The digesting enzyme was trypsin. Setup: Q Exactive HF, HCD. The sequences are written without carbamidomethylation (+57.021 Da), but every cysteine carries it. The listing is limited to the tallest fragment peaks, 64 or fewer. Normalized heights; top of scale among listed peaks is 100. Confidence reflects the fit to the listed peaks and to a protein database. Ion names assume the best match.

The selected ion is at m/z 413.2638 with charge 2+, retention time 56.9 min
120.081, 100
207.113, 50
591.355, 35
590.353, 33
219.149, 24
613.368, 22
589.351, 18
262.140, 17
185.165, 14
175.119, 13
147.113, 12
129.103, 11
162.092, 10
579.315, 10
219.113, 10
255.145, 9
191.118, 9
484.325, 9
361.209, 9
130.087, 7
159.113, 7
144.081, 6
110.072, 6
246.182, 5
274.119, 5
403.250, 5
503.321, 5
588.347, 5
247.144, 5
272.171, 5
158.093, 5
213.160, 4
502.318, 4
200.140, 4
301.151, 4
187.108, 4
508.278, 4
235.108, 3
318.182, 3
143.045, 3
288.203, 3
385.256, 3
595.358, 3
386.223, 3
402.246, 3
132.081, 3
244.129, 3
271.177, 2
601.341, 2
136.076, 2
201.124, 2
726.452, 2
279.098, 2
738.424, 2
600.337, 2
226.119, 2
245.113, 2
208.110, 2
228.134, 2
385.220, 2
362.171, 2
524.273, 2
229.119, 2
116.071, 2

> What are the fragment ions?
158.093 is y1-NH3, 175.119 is y1, 185.165 is a2, 213.160 is b2, 255.145 is y2-NH3, 272.171 is y2, 385.256 is y3, 484.325 is y4, 595.358 is y5-H2O, 613.368 is y5, 726.452 is y6

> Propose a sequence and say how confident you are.
VIEVLPR
Match confidence: confident, 99%

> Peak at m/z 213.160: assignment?
The peak at m/z 213.160 is b2: the first 2 residues (VI), charge 1+.

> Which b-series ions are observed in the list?
b2.

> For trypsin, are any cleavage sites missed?
None were missed.